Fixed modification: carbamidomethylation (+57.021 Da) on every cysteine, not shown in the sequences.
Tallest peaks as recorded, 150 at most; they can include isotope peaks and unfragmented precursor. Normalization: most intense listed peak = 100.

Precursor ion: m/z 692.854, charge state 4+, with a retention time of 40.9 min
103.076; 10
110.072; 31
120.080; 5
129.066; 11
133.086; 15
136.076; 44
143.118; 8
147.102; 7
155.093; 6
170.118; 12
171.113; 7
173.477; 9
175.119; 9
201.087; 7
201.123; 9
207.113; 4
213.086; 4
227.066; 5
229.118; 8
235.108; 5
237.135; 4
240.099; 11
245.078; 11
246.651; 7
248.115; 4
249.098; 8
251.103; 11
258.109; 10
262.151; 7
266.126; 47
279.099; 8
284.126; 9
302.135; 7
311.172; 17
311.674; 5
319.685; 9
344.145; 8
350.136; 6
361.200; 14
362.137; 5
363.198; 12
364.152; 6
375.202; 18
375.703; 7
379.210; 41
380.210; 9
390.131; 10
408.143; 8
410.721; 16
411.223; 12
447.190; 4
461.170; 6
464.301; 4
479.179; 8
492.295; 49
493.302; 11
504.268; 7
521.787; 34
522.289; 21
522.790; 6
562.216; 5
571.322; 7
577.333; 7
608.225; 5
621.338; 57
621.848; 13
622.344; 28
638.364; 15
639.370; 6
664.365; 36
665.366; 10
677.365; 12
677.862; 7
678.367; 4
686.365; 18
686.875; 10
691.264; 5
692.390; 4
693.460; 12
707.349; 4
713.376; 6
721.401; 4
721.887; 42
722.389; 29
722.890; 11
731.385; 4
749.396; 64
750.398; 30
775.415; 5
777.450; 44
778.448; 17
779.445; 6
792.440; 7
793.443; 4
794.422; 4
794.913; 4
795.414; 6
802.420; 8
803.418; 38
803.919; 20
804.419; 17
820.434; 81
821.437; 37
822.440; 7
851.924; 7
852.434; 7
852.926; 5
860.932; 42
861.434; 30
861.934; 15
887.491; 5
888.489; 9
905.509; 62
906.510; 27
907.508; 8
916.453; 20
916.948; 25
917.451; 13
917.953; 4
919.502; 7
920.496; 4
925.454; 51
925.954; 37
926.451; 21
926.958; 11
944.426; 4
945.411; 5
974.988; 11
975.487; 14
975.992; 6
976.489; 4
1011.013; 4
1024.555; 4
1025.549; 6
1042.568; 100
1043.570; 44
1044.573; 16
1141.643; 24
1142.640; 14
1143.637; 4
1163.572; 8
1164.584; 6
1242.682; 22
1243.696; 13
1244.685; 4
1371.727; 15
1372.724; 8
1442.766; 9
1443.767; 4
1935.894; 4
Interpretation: HQILEQAVEDYAETVHQLSK(hib)TSR
Probability correct: 0.90
Also possible: none found
Modifications: hydroxyisobutyrylation on K20 | Formula: C119H190N34O42 | Intensity explained: 90% | Cleavages seen: 21 of 22 | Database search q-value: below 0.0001 | From protein: Spectrin beta chain, non-erythrocytic 1 (Sptbn1, Q62261) | Residues: 1634-1656 | Taxon: Mus musculus | Precursor neutral mass: 2767.387 Da | Order not shown by the fragments: H1-Q2
Interpreted peaks: 110.072 imm H; 136.076 imm Y; 143.118 AV-CO internal; 171.113 AV internal; 175.119 y1; 201.087 AE internal; 201.123 TV internal; 207.113 YA-CO internal; 227.066 ED-H2O internal; 229.118 VE internal; 235.108 YA internal; 237.135 VH internal; 240.099 EQ-H2O internal; 245.078 ED internal; 246.651 b4++; 248.115 b2-H2O; 249.098 b2-NH3; 251.103 DY-CO internal; 258.109 EQ internal; 262.151 y2; 266.126 b2; 279.099 DY internal; 284.126 AET-H2O internal; 302.135 AET internal; 311.172 b5++; 311.674 b5++ isotope; 344.145 VED internal; 350.136 DYA internal; 361.200 b3-H2O; 363.198 y3; 364.152 YAE internal; 375.202 b6++; 375.703 b6++ isotope; 379.210 b3; 380.210 b3 isotope; 390.131 EDY-H2O internal; 408.143 EDY internal; 410.721 b7++; 411.223 b7++ isotope; 464.301 a4; 479.179 EDYA internal; 492.295 b4; 493.302 b4 isotope; 521.787 y8++; 522.289 y8++ isotope; 522.790 y8++ 2nd isotope; 571.322 y9++; 577.333 y4; 621.338 b5; 621.848 y10++; 622.344 b5 isotope; 664.365 y5; 665.366 y5 isotope; 677.365 y11-H2O++; 677.862 y11-H2O++ isotope; 678.367 y11-H2O++ 2nd isotope; 686.365 y11++; 713.376 y12-NH3++; 721.401 a6; 721.887 y12++; 722.389 y12++ isotope; 722.890 y12++ 2nd isotope; 731.385 b6-H2O; 749.396 b6; 750.398 b6 isotope; 777.450 y6; 778.448 y6 isotope; 779.445 y6 2nd isotope; 792.440 a7; 793.443 a7 isotope; 794.913 y13-NH3++; 795.414 y13-NH3++ isotope; 802.420 b7-H2O; 803.418 y13++; 803.919 y13++ isotope; 804.419 y13++ 2nd isotope; 820.434 b7; 821.437 b7 isotope; 822.440 b7 2nd isotope; 851.924 y14-H2O++; 852.434 y14-H2O++ isotope; 860.932 y14++; 861.434 y14++ isotope; 861.934 y14++ 2nd isotope; 887.491 y7-H2O; 888.489 y7-NH3; 905.509 y7; 906.510 y7 isotope; 907.508 y7 2nd isotope; 916.453 y15-H2O++; 916.948 y15-NH3++; 917.451 y15-NH3++ isotope; 917.953 y15-NH3++ 2nd isotope; 919.502 b8; 925.454 y15++; 925.954 y15++ isotope; 926.451 y15++ 2nd isotope; 926.958 y15++ 3rd isotope; 974.988 y16++; 975.487 y16++ isotope; 975.992 y16++ 2nd isotope; 976.489 y16++ 3rd isotope; 1024.555 y8-H2O; 1025.549 y8-NH3; 1042.568 y8; 1043.570 y8 isotope; 1044.573 y8 2nd isotope; 1141.643 y9; 1142.640 y9 isotope; 1143.637 y9 2nd isotope; 1163.572 b10; 1164.584 b10 isotope; 1242.682 y10; 1243.696 y10 isotope; 1371.727 y11; 1372.724 y11 isotope; 1442.766 y12; 1443.767 y12 isotope

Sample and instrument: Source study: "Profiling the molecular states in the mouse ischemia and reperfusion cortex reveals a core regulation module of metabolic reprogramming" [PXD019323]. The sample originates from Mus musculus. The protein sample was treated with trypsin for digestion. Instrument: Q Exactive Plus (fragmentation by HCD).